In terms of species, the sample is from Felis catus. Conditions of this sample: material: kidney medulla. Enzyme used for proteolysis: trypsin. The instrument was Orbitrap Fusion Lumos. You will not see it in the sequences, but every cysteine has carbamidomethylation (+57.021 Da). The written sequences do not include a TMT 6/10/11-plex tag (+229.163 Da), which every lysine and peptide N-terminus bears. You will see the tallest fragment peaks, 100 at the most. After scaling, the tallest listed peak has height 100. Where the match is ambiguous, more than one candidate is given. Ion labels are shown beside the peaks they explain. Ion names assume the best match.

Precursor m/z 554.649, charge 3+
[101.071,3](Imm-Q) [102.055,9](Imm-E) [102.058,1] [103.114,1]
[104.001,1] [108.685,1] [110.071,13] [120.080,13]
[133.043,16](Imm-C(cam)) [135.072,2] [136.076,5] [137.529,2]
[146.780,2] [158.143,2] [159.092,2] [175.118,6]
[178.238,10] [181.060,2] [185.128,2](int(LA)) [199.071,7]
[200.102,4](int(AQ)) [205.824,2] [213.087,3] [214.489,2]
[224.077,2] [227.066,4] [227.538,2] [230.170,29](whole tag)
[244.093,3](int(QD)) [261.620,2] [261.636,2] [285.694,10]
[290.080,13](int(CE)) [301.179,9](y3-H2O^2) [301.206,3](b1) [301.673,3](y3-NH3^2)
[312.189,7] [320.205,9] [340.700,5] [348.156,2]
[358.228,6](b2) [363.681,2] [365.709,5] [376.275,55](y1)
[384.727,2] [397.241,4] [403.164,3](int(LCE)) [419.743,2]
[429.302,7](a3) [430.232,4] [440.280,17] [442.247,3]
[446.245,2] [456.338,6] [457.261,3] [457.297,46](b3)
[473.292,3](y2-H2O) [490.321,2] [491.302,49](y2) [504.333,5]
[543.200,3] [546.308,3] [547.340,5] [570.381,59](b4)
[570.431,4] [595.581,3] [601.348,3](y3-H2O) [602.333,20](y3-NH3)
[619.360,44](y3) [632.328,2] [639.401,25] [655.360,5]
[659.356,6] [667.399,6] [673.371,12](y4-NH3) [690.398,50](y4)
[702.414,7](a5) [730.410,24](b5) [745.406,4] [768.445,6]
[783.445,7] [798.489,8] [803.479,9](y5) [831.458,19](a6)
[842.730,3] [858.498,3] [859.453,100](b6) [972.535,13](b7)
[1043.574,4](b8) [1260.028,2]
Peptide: AGVLCELAQDK
Estimated probability: 0.99
PTMs: only the fixed ones; Formula: C66[13C]8H126N16[15N]2O22S; Share of listed intensity explained: 70%; Bond coverage: 10 of 10; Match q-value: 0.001